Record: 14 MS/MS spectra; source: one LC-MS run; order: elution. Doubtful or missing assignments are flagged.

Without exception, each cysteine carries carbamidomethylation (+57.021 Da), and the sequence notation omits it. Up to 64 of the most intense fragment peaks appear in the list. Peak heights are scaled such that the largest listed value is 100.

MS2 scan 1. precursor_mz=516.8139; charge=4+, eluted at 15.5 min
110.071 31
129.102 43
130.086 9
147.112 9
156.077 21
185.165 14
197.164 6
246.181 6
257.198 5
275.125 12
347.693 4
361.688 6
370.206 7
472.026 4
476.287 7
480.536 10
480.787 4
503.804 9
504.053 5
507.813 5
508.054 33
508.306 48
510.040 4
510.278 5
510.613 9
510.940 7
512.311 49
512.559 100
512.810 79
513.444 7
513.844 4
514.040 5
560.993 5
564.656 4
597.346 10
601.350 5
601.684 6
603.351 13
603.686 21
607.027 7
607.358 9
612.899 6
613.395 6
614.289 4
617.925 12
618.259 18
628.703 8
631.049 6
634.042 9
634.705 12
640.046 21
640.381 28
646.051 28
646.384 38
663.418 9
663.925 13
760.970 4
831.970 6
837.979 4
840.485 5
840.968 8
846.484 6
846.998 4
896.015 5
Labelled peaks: -
Ranking: none found

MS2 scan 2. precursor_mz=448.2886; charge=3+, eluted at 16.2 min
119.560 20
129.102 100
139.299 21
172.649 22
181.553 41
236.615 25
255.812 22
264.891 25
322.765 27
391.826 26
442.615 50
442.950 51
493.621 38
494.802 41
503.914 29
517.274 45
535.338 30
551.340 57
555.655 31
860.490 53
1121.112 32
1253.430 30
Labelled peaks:
* 551.340 = y(10)^2
* 535.338 = b(10)^2
* 442.615 = prec-NH3^3
* 442.950 = prec-NH3^3 13C
Ranking: {"KLKKSKPASTVR": "60%"}

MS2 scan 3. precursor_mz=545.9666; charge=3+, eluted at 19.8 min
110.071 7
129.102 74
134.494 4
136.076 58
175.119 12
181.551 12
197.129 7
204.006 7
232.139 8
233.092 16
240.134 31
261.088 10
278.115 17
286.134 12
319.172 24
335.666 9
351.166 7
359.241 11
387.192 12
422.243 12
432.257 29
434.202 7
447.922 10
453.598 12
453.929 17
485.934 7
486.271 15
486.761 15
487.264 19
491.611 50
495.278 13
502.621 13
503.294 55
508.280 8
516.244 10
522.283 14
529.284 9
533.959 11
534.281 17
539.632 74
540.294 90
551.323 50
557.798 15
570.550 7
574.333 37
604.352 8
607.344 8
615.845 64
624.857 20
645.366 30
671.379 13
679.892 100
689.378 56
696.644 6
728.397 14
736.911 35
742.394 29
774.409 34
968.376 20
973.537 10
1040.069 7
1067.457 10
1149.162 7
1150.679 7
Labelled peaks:
* 175.119 = y(1) +R
* 359.241 = y(3) +AL
* 551.323 = y(9)^2
* 615.845 = y(10)^2 +E
* 679.892 = y(11)^2 +K
* 453.598 = y(11)^3
* 736.911 = y(12)^2 +N
* 491.611 = y(12)^3
* 278.115 = b(2) +YN
* 486.271 = y(8)-NH3^2
* 671.379 = y(11)-NH3^2
* 728.397 = y(12)-NH3^2
* 261.088 = b(2)-NH3
* 540.294 = prec-NH3^3
* 136.076 = Imm-Y
* 453.929 = y(11)^3 13C
Ranking: {"YNKELTKERDALR": "90%"}

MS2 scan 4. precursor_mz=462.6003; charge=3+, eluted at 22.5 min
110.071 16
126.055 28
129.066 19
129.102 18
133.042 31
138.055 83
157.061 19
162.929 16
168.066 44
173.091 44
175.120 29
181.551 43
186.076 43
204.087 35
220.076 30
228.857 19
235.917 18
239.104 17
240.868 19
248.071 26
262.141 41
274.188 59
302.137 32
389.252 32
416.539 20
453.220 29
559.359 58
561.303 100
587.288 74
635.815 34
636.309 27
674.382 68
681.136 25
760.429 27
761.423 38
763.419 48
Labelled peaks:
* 175.120 = y(1) +R
* 389.252 = y(3) +TL
* 559.359 = y(5) +GL
* 760.429 = y(7) +NS
Ranking: {"QAKVAQNSGLTLR": "80%"}

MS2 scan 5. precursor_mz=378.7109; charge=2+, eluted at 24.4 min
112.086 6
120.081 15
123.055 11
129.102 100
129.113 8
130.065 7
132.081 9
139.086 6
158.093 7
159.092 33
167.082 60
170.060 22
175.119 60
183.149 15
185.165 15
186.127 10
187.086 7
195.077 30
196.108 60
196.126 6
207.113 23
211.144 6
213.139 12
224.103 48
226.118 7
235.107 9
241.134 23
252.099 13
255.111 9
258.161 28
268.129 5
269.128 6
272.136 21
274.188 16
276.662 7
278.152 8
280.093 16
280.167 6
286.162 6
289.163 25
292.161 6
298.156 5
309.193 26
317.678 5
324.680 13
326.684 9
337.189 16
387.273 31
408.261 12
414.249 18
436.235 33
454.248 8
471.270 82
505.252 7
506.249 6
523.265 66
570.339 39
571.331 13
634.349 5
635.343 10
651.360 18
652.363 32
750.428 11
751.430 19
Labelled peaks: -
Ranking: unidentified

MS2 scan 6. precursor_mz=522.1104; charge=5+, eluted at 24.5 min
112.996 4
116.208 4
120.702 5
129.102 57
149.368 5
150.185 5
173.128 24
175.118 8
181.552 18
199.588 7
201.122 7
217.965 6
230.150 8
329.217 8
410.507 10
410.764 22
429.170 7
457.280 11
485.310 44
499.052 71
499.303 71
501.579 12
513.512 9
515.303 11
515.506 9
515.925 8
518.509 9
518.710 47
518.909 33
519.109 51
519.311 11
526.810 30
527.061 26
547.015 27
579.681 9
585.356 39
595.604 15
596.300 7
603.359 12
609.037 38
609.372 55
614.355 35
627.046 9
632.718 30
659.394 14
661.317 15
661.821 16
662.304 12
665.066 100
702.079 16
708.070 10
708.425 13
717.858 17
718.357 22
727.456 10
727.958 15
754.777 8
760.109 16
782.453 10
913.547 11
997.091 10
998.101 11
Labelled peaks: -
Ranking: unassigned

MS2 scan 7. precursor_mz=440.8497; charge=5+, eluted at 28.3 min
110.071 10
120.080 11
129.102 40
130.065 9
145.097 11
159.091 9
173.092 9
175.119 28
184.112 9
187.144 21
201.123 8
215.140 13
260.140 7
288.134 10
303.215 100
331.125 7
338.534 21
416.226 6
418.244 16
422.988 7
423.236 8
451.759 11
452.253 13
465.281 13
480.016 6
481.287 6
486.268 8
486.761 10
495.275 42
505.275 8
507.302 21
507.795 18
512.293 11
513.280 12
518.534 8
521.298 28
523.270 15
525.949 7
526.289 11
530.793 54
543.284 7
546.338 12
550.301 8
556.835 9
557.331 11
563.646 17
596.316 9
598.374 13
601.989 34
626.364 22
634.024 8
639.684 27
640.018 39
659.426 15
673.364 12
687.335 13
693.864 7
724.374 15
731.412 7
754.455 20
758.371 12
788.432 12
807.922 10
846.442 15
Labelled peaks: -
Ranking: unassigned

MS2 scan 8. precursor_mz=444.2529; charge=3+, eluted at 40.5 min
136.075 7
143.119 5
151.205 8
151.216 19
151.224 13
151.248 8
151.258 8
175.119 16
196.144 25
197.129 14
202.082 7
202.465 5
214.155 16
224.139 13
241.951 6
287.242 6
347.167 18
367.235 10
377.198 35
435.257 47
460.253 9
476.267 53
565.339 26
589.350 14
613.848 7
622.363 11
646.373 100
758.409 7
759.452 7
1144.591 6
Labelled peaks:
* 175.119 = y(1) +R
* 347.167 = y(3) +GD
* 460.253 = y(4) +I
* 565.339 = y(10)^2
* 622.363 = y(11)^2 +N
* 202.082 = b(2) +SN
* 758.409 = b(7)
* 613.848 = y(11)-NH3^2
Ranking: {"SNSLRLSLIGDR": "95%"}

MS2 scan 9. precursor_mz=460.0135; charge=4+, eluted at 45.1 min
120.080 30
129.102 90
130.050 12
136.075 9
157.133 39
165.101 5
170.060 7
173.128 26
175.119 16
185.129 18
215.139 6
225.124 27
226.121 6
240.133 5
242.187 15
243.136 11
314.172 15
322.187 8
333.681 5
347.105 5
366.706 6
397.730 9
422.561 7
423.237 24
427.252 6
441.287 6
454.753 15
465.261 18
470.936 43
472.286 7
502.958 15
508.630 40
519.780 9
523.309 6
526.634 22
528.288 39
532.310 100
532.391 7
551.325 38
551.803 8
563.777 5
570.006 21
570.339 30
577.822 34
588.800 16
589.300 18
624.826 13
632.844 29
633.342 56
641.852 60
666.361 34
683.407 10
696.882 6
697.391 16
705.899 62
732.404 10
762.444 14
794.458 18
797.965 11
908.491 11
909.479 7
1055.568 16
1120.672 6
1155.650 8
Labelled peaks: -
Ranking: not identified

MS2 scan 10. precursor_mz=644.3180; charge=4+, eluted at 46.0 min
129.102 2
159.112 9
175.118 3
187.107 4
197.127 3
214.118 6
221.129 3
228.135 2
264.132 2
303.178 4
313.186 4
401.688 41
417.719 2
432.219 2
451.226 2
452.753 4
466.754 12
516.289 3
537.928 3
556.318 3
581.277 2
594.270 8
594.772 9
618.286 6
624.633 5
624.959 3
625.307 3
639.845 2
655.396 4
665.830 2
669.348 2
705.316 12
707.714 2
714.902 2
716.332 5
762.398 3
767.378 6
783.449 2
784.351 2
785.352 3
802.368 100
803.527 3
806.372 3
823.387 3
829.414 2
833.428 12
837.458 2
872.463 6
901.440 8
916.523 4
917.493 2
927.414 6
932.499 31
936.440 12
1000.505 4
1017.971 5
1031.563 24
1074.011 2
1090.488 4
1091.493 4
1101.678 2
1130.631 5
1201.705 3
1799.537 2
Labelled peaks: -
Ranking: not identified

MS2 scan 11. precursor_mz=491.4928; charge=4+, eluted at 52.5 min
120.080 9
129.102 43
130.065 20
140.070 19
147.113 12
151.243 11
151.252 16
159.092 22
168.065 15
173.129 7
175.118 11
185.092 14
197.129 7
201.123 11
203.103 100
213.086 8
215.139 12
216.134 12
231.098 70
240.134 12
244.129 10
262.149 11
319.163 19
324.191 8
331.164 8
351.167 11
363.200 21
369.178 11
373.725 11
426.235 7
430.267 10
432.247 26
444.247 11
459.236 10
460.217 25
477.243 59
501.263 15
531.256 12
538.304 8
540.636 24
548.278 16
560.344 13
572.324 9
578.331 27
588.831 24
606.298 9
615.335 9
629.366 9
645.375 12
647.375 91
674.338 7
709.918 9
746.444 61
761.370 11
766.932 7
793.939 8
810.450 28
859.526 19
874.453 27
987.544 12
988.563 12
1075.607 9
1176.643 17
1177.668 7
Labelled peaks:
* 175.118 = y(1) +R
* 262.149 = y(2) +S
* 363.200 = y(3) +T
* 477.243 = y(4) +N
* 548.278 = y(5) +A
* 459.236 = y(4)-H2O
* 460.217 = y(4)-NH3
* 531.256 = y(5)-NH3
* 369.178 = b(4)-H2O
* 606.298 = b(11)-H2O^2
* 120.080 = Imm-F
* 159.092 = Imm-W
Ranking: {"EGVTAMHKLFDWANTSR": "90%"}

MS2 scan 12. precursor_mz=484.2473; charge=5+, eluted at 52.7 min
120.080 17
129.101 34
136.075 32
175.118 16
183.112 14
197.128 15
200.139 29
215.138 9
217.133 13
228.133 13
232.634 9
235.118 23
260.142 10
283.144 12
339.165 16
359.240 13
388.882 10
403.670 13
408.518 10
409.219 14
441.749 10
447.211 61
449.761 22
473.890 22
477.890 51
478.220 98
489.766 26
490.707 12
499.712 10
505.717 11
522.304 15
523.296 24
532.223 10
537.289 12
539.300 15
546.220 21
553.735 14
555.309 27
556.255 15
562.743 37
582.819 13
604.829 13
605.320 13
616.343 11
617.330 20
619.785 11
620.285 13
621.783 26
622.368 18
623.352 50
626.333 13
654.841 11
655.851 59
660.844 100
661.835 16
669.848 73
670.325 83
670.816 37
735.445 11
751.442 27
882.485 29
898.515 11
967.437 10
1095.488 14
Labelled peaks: -
Ranking: not identified

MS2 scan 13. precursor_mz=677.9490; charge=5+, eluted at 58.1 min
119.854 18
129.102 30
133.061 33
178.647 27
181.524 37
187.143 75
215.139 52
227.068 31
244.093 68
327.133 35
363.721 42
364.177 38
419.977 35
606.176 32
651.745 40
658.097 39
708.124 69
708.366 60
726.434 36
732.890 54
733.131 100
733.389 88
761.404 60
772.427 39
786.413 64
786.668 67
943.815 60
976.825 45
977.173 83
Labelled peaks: -
Ranking: no reliable match

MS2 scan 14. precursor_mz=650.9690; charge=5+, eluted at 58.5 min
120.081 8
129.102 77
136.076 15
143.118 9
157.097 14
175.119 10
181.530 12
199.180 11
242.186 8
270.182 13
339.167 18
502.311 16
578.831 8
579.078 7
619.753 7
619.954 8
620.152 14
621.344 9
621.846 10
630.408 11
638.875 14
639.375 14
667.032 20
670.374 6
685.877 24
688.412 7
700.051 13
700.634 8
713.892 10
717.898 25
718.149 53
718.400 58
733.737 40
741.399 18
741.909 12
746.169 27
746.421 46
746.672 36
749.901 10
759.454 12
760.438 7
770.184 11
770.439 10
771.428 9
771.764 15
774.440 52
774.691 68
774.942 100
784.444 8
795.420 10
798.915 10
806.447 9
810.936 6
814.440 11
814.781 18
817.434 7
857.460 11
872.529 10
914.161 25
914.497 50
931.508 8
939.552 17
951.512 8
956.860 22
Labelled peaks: -
Ranking: not identified

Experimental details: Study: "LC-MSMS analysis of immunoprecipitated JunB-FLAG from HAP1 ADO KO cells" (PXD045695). Material from Homo sapiens was analysed. Conditions of this sample: strain: HAP1; material: cells; genotype: ADO knockout, transfected with JUNB-FLAG plasmid; health: chronic myelogenous leukemia derived cell line; treatment: non-targeting control siRNA; dose: 25 nM siRNA; medium: IMDM; extract: JUNB-FLAG immunoprecipitation (Flag-Trap), Arg-C digest. Measured on Orbitrap Eclipse (HCD).